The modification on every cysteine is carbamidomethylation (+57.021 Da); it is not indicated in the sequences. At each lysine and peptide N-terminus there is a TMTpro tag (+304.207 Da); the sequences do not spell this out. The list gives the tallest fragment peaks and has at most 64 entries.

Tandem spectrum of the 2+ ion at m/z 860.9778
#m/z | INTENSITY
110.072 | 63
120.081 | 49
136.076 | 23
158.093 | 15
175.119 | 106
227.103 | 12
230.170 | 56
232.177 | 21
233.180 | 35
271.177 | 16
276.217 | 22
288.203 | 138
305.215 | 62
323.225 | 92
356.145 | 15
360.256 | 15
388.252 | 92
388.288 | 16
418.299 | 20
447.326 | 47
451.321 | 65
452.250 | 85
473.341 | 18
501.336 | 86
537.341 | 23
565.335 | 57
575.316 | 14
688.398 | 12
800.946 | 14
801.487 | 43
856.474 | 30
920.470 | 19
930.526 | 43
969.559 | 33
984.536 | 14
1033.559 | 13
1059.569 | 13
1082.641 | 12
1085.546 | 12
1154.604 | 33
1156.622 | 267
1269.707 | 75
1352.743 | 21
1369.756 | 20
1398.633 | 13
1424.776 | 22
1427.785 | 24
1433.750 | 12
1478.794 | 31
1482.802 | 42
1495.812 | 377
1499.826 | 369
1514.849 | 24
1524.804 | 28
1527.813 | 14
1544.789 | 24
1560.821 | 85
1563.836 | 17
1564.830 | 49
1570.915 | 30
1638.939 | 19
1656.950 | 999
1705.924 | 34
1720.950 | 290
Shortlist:
#1 M(ox)IPEELLSAEIR (confidence 99%)
Modified residues: oxidation on M1; Molecular formula: C69[13C]7H130N16[15N]2O24S; Theoretical neutral mass: 1719.9402 Da; Backbone bonds with an ion: 9 of 11; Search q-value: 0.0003; Protein match: tRNA (adenine(58)-N(1))-methyltransferase (TRMT61B, A0A9F5J4M5); Organism: Python bivittatus; Observed mass: 1719.941 Da
Peak assignments:
  175.119 y1
  288.203 y2
  575.316 y5
  688.398 y6
  801.487 y7
  930.526 y8
  1059.569 y9
  1156.622 y10
  1269.707 y11
  452.250 b1
  565.335 b2
  920.470 b5
  1033.559 b6
  1433.750 b10
  158.093 y1-NH3
  271.177 y2-NH3
  501.336 b2-CH4SO
  856.474 b5-CH4SO
  969.559 b6-CH4SO
  1082.641 b7-CH4SO
  1369.756 b10-CH4SO
  537.341 a2
  1720.950 precursor
  356.145 int(PEE)
  305.215 intact tag

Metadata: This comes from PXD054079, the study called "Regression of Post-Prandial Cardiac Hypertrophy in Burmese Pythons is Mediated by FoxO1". In terms of species, the sample is from Python bivittatus. Sample details: material: heart ventricle tissue; mixed: pooled feeding timepoints (TMT multiplex). Digestion was done with trypsin. Spectra were acquired on Q Exactive HF-X. Peaks come from MaxQuant's processed lists, in which most multiply charged fragments are given as 1+.